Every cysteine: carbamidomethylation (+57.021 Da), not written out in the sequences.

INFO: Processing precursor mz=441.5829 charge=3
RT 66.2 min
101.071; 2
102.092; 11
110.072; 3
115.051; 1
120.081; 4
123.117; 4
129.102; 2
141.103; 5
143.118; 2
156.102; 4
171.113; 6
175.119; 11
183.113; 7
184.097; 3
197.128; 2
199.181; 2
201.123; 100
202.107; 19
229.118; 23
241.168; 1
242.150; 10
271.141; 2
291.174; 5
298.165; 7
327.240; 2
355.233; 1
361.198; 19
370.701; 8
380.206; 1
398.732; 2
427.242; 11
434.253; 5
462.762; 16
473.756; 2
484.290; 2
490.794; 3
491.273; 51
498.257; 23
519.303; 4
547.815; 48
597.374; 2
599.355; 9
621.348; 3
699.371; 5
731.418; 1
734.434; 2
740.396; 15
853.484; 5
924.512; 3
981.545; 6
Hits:
- DLLGALK[GG]HWR	near certain
PTMs: a diglycine remnant of ubiquitin on K7 | Monoisotopic mass: 1321.7255 Da | Matched intensity: 75% | Bonds covered: 8 of 9 | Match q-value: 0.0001 | Precursor neutral mass: 1321.727 Da
Peak assignments: a2 = 201.123, y7++ = 491.273, y8++ = 547.815, b2 = 229.118, y3 = 498.257, y2 = 361.198, y6++ = 462.762, y4 = 740.396, y5++ = 427.242, y1 = 175.119, internal LGA = 242.150, y4++ = 370.701, internal LG = 171.113, y7 = 981.545, y5 = 853.484, immonium H = 110.072, y6 = 924.512, internal LG-CO = 143.118, internal GALK[GG] = 484.290, internal K[GG]H = 380.206, internal LLGA = 355.233

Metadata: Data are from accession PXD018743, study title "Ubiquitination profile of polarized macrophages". Species of origin: Mus musculus. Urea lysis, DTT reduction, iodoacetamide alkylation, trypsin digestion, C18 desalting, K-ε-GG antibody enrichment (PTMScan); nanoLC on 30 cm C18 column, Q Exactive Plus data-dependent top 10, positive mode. Sample details: material: macrophages; treatment: interleukin-4; extract: K-ε-GG ubiquitin remnant peptide enrichment. For digestion, trypsin was used. The technique used to fragment the peptides was HCD.